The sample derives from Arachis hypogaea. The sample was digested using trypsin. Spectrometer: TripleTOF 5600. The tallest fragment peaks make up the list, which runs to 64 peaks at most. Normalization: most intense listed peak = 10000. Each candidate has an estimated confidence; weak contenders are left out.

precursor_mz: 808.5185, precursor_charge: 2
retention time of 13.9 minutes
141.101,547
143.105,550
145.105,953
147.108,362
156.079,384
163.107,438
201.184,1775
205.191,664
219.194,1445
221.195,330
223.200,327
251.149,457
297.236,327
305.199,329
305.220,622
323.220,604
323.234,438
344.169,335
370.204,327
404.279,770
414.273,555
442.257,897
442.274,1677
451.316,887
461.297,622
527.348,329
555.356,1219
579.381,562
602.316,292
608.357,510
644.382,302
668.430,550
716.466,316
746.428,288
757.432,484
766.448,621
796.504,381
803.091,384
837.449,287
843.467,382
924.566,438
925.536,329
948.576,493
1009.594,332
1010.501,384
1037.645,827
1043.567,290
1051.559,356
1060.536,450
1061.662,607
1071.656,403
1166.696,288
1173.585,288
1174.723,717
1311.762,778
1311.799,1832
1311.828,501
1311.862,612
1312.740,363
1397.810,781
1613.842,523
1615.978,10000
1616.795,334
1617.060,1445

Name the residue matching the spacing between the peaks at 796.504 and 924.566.
The gap comes to 128.062. The residue that fits is glutamine (Q), residue mass 128.059.

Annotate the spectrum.
y1: 451.316
y2: 579.381
y5: 948.576
y6: 1061.662
y7: 1174.723
b1: 442.274
b2: 555.356
b3: 668.430
b4: 796.504
b5: 924.566
b6: 1037.645
a1: 414.273

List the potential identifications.
[iTRAQ8plex]-HILQQLQK[iTRAQ8plex], confident, 99%

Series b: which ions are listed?
b1, b2, b3, b4, b5 and b6.

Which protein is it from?
40S ribosomal protein (Ahy_A04g017240, A0A445DAE7), residues 144 to 151.

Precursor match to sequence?
The theoretical value, m/z 808.5088, yields a relative error of +12.0 ppm.

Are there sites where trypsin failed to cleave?
No site was missed.